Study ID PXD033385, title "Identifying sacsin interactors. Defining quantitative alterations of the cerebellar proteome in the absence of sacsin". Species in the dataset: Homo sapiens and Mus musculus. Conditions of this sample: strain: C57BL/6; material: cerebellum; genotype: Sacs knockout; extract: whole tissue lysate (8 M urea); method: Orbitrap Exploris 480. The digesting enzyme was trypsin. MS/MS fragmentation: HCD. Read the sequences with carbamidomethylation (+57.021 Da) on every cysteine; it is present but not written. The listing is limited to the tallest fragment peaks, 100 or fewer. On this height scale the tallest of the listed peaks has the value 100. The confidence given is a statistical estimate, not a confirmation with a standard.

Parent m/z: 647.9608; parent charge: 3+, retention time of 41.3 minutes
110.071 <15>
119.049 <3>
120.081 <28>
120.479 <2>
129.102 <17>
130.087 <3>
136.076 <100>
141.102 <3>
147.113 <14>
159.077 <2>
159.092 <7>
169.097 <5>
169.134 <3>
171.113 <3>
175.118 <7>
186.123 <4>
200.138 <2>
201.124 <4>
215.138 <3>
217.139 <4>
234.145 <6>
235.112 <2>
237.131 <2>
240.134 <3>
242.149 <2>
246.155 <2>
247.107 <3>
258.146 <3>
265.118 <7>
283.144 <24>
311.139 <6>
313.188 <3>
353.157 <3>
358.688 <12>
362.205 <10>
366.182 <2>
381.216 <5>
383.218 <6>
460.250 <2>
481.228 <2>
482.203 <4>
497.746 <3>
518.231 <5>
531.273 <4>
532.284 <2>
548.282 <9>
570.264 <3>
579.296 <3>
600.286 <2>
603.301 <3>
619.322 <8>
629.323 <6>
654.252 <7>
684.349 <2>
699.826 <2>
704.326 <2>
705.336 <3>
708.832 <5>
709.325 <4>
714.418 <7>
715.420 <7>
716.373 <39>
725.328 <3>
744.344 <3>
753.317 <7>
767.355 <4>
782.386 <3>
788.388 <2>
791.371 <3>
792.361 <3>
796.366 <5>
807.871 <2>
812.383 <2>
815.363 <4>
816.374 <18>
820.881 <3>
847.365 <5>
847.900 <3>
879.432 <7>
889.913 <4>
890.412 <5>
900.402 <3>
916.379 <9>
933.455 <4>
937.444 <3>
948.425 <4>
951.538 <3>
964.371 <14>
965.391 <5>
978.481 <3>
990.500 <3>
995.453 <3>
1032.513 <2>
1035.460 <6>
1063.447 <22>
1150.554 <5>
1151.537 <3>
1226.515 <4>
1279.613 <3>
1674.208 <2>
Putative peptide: YFSGAHEGDVYPAWSQK
Confidence: 99%
Error: -4.5 ppm | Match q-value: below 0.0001 | Protein's organism: Mus musculus | Stretches of unproven order: S3-G4, G8-D9, S15-Q16
Matched peaks: imm(H) (110.07), imm(F) (120.08), y1-H2O (129.10), y1-NH3 (130.09), imm(Y) (136.08), PA-CO internal (141.10), y1 (147.11), imm(W) (159.09), PA internal (169.10), y2-NH3 (258.15), a2 (283.14), b2 (311.14), SGAH internal (353.16), y6 2+ (358.69), y3 (362.21), y4 (548.28), PAWSQ internal (570.26), y5 (619.32), y12-H2O 2+ (699.83), y12 2+ (708.83), y6 (716.37), y13 2+ (744.34), y15-NH3 2+ (807.87), y15 2+ (816.37), y7 (879.43), y16 2+ (889.91), y16 2+ iso1 (890.41), b9 (964.37), a10 (1035.46), b10 (1063.45), y10 (1150.55), b11 (1226.52), y11 (1279.61)